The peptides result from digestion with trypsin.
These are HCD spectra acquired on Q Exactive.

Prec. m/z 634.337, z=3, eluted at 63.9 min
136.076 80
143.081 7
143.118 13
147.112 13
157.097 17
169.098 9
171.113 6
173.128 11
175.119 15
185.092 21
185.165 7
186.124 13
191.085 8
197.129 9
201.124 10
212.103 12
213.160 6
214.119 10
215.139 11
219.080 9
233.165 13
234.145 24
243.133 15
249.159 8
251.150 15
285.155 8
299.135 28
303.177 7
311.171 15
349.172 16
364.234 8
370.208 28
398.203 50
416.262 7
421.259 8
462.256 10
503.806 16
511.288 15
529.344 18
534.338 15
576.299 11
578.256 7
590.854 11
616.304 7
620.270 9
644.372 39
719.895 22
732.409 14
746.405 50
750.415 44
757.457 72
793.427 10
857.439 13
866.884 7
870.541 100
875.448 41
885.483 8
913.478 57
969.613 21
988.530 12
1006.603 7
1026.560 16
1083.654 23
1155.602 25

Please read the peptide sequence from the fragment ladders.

From precursor m/z 634.337 and charge 3+, the neutral mass comes to 1899.989 Da.

The y ladder begins at 19.018 (water plus a proton) and is read from the C-terminus:
y1 147.112: +128.094 = K
y2 234.145: +87.033 = S
y3 349.172: +115.027 = D
y4 462.256: +113.084 = L/I
y5 576.299: +114.043 = N
y7 746.405: +170.106 = a gap that fits A + V, or G + L/I (order open)
y8 875.448: +129.043 = E
y9 988.530: +113.082 = L/I
The gap from the last y ion to the whole peptide (MH+) is 912.47, which corresponds to an unread stretch

b ions: N-terminus first, starting mass one proton (1.007):
b2 251.150: +250.143 = a gap that fits H + L/I (order open)
b3 364.234: +113.084 = L/I
b4 421.259: +57.025 = G
b5 534.338: +113.079 = L/I
b7 750.415: +216.077 = a gap that fits D + T, or E + S (order open)
b8 913.478: +163.063 = Y
b9 1026.560: +113.082 = L/I
b10 1155.602: +129.042 = E

Reading, N- to C-terminus: [gap 250.143]LGL[gap 216.077]YLE[gap 170.106]NLDSK (unresolved stretches are given as masses). L stands for leucine or isoleucine, which have the same mass.

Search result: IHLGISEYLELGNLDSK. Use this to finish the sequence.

250.143: IH, 250.143 by calculation
216.077: SE, 216.075 by calculation
170.106: LG, 170.106 by calculation
Calculated mass 1899.994 Da; observed 1899.989 Da.

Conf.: 99%
Ion assignments: 147.112 is y1, 234.145 is y2, 349.172 is y3, 462.256 is y4, 576.299 is y5, 746.405 is y7, 875.448 is y8, 988.530 is y9, 251.150 is b2, 364.234 is b3, 421.259 is b4, 534.338 is b5, 750.415 is b7, 913.478 is b8, 1026.560 is b9, 1155.602 is b10, 857.439 is y8-H2O, 732.409 is b7-H2O, 885.483 is a8, 285.155 is int(LGN), 136.076 is Imm-Y